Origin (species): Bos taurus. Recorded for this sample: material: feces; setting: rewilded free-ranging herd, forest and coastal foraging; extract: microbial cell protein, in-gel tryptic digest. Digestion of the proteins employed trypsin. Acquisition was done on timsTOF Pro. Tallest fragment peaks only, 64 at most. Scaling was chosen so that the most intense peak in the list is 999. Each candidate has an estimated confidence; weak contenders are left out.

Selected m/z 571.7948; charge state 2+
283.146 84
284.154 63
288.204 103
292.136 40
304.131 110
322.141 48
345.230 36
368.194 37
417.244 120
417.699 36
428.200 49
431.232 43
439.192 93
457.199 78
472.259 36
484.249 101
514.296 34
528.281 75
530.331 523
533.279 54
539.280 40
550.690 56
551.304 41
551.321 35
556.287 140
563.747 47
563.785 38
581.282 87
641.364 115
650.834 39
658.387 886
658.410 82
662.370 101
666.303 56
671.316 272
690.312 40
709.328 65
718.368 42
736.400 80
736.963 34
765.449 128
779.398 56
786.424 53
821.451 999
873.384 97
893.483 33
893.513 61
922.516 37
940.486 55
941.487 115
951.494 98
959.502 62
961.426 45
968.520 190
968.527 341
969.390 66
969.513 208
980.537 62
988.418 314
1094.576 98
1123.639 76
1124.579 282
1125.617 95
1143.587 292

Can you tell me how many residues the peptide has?
It contains 9 residues.

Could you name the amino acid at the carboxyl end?
Arginine, i.e. R.

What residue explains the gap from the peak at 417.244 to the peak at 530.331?
The interval measures 113.087 and matches leucine or isoleucine (L/I), residue mass 113.084.

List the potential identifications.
{"SSFYQLELR": "99%"}

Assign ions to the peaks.
y_2 288.204 | b_3-H2O 304.131 | b_3 322.141 | y_3 417.244 | y_8^2 528.281 | y_4 530.331 | y_5-NH3 641.364 | y_5 658.387 | b_6-NH3 709.328 | y_6 821.451 | y_7-NH3 951.494 | y_7 968.520

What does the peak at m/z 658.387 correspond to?
m/z 658.387 represents y_5, namely the last 5 residues (QLELR), charge 1+.

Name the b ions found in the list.
b3.